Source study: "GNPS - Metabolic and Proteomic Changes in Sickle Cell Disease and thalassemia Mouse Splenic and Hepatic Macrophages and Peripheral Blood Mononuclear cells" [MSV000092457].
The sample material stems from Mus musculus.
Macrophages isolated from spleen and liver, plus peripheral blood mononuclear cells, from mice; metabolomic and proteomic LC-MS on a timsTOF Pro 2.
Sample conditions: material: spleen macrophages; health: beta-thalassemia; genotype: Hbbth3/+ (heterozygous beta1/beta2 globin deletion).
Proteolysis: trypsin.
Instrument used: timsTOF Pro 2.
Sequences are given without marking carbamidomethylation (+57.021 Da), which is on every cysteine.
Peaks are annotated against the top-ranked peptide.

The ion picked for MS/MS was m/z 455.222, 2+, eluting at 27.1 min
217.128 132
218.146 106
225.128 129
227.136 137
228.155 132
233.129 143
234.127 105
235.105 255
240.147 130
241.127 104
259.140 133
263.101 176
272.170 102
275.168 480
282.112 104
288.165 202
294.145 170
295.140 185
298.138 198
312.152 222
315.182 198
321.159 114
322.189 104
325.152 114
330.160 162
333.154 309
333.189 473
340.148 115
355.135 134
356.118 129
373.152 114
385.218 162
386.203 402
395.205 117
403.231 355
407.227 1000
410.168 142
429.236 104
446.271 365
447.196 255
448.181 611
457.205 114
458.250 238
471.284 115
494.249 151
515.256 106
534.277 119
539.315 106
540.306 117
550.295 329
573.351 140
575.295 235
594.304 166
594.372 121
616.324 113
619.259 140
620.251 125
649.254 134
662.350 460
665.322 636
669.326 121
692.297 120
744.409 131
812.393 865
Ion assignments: {"218.146": "y2", "275.168": "y3", "403.231": "y4", "550.295": "y5", "665.322": "y6", "812.393": "y7", "692.297": "b6", "385.218": "y4-H2O", "386.203": "y4-NH3", "217.128": "a2", "333.154": "internal-FQG", "410.168": "internal-FDF", "448.181": "internal-DFQG"}
What it could be:
  PFDFQGAK: 0.99
Mods: none; Molecular formula: C43H60N10O12; Calculated monoisotopic mass: 908.4392 Da; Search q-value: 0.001; Source protein: Ectonucleoside triphosphate diphosphohydrolase 1 (Entpd1, P55772); Protein's organism: Mus musculus; Measured neutral mass: 908.429 Da; Cleavage: one end was not made by the enzyme